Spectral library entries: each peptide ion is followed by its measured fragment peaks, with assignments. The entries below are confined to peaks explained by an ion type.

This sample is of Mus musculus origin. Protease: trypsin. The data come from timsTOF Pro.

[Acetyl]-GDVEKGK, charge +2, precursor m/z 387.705
[204.137,20] y2
[286.141,48] b5(2+)
[314.136,43] b3
[332.229,299] y3
[414.231,28] int VEKG
[443.260,443] y4-18
[461.271,1000] y4
[542.330,100] y5-18
[560.339,675] y5
[610.280,43] b6-18
[628.293,84] b6
[657.350,155] y6-18
[675.366,646] y6
[774.400,438] prec
Certainty: almost certain, 99%

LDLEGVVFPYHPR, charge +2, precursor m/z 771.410
[272.172,86] y2
[342.203,42] b3
[358.164,45] int DLE
[409.228,48] y3
[415.180,126] int DLEG
[443.250,72] a4
[471.246,115] b4
[500.274,58] a5
[510.257,57] b5-18
[528.267,156] b5
[572.297,53] y4
[599.341,190] a6
[609.325,84] b6-18
[627.334,369] b6
[652.319,52] y5-17
[669.346,904] y5
[726.406,136] b7
[816.412,906] y6
[873.465,56] b8
[915.485,819] y7
[1014.550,133] y8
[1071.582,533] y9
[1200.619,226] y10
[1270.628,31] b11
[1313.686,199] y11
[1428.745,98] y12
[1541.808,1000] prec
Certainty: almost certain, 99%